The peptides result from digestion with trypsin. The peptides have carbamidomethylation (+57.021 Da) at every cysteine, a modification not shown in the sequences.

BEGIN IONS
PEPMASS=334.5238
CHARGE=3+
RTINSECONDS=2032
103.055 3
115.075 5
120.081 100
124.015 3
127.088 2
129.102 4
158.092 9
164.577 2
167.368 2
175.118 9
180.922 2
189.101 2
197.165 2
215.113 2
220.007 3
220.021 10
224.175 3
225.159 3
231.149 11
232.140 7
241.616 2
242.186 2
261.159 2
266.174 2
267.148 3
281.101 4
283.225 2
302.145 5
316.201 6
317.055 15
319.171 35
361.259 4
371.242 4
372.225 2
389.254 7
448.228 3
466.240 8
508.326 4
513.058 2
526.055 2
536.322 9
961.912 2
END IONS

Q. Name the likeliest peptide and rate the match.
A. KLFFFSGR
Assignment confidence: high, 99%
Next best: n/a

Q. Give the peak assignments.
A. 120.081 is imm(F), 158.092 is y1-NH3, 175.118 is y1, 215.113 is y2-NH3, 224.175 is b2-H2O, 225.159 is b2-NH3, 232.140 is y2, 242.186 is b2, 261.159 is int(LF), 302.145 is y3-NH3, 319.171 is y3, 361.259 is a3, 371.242 is b3-H2O, 372.225 is b3-NH3, 389.254 is b3, 448.228 is y4-H2O, 466.240 is y4, 508.326 is a4, 536.322 is b4

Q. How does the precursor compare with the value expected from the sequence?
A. The theoretical value, m/z 334.5238, yields a relative error of +0.1 ppm.

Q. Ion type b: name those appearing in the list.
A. b2, b3 and b4.

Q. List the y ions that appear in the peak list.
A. y1, y2, y3 and y4.